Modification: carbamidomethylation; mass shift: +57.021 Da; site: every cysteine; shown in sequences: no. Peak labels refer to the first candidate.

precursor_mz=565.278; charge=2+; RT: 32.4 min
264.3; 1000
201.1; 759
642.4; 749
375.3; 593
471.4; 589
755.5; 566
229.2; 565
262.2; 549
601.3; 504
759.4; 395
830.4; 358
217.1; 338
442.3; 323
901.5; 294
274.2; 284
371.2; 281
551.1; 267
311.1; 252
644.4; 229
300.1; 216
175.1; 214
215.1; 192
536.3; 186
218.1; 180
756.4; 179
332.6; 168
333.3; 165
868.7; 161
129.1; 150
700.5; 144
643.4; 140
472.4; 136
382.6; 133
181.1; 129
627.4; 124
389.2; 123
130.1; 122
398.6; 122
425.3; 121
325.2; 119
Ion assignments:
m/z 175.1: y1 +R
m/z 274.2: y2 +V
m/z 442.3: y4 +AP
m/z 644.4: y6 +SD
m/z 759.4: y7 +D
m/z 830.4: y8 +A
m/z 901.5: y9 +A
m/z 229.2: b2 +DL
m/z 300.1: b3 +A
m/z 425.3: y4-NH3
m/z 201.1: a2
m/z 371.2: b4 or y3
Likeliest peptide: DLAADSDAPVR
Probability correct: 99%
Other possibilities: none
Modified residues: none | Share of listed intensity explained: 33% | Protein's organism: Mycolicibacterium smegmatis | Residues the ladder does not order: D1-L2, S6-D7, A8-P9

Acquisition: Sample organism: Mycolicibacterium smegmatis. Sample details: material: whole cells; medium: Middlebrook 7H9; time: mid-exponential phase (OD600 0.8); genotype: nagA deletion mutant. The protease here was trypsin. Data acquired on Orbitrap Fusion. MS2 resolution: low (0.5 m/z tolerance).